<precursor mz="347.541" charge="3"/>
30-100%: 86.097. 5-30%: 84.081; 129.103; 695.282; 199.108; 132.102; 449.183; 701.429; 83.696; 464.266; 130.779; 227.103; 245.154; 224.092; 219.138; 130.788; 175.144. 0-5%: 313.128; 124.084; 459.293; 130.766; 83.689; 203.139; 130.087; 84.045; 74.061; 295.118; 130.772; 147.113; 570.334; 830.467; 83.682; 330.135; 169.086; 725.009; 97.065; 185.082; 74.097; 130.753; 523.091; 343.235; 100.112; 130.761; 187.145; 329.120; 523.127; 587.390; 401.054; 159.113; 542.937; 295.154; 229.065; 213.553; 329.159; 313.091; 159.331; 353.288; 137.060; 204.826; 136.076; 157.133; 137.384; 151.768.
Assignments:
y1+: 132.102
y2+: 203.139
y4+: 459.293
y5+: 587.390
y6+: 701.429
y7+: 830.467
y8++: 464.266
immonium E-H2O: 84.045
immonium K-NH3: 84.081
immonium L/I: 86.097
Leading candidate: LPENKKQAL, 0.99
Elemental formula: C46H81N13O14 | Bond coverage: 7 of 8 | Species: Homo sapiens | Measured neutral mass: 1039.601 Da | Order not fixed by the main ion series: K6-Q7

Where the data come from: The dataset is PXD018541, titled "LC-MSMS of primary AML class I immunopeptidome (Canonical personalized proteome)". Species: Homo sapiens. Sample conditions: material: leukemic blasts; clinical group: acute myeloid leukemia; extract: MHC class I peptides. These peptides were analyzed without prior protease digestion. Instrument: Q Exactive HF.